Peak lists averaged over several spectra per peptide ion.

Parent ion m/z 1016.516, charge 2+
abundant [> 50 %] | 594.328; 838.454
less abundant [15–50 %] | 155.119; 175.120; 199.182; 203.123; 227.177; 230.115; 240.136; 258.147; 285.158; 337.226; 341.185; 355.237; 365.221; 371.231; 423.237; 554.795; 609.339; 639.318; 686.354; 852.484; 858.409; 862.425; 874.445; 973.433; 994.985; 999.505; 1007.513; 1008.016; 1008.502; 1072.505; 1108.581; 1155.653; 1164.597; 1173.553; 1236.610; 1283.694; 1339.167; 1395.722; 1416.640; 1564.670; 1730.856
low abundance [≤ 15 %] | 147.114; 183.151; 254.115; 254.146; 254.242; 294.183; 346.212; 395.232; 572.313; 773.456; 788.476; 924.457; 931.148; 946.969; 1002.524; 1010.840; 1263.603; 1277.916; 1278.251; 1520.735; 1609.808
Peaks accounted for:
y(1) +R 175.120
y(3) +FT 423.237
y(5) +SE 639.318
y(9)^2 554.795
y(15)^2 874.445
b(3) +GVQ 285.158
b(9) 924.457
b(11) +AL 1108.581
b(15) 1609.808
y(11)-NH3 1263.603
y(13)-NH3 1520.735
y(15)-NH3 1730.856
precursor-H2O^2 1007.513
precursor-NH3^2 1008.016
precursor-NH3^2 13C 1008.502
Putative IDs:
1) GVQPIAWGDALRESEFTR 0.90
Modified residues: none; Elemental formula: C90H138N26O28; Monoisotopic mass: 2031.0174 Da; Explained intensity: 25%

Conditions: Sample species: Escherichia coli. Fragmentation: HCD.